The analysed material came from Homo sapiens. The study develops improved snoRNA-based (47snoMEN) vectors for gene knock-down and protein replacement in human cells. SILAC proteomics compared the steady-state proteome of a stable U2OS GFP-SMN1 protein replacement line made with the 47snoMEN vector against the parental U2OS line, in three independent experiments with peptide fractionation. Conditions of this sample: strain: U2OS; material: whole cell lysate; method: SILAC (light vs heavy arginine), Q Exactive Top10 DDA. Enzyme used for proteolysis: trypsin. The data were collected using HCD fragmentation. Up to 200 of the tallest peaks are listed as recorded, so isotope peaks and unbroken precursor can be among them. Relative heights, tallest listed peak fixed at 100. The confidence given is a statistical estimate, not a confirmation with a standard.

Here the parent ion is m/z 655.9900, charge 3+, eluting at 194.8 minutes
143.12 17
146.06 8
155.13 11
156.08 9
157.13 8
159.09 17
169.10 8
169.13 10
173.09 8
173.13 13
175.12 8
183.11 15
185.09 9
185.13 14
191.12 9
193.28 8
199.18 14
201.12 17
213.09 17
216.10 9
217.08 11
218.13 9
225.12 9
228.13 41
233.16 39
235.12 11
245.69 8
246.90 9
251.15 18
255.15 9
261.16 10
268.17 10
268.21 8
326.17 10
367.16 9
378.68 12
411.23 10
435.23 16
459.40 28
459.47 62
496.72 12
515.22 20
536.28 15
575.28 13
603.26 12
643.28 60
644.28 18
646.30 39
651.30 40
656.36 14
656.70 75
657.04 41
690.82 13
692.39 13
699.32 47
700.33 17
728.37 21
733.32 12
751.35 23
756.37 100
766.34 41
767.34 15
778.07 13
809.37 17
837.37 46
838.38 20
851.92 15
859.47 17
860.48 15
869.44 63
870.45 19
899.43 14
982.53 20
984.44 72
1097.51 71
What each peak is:
mz,ion
756.37,b6
984.44,y8
869.44,b7
643.28,b5
837.37,y7
766.34,y6
651.30,y5
233.16,IF-CO internal
728.37,a6
838.38,y7 M+1
515.22,b4
982.53,b8
870.45,b7 M+1
644.28,b5 M+1
435.23,y3
767.34,y6 M+1
536.28,y4
378.68,b6++
217.08,DT internal
261.16,IF internal
255.15,y2-NH3
175.12,y1
What it could be:
1) RNEN[Deamidated]QLIIFADDTYPR	45%
2) RN[Deamidated]ENQLIIFADDTYPR	40%
Source protein: Splicing factor 3B subunit 3 (SF3B3, Q15393)
Species: Homo sapiens
Measured neutral mass: 1964.948 Da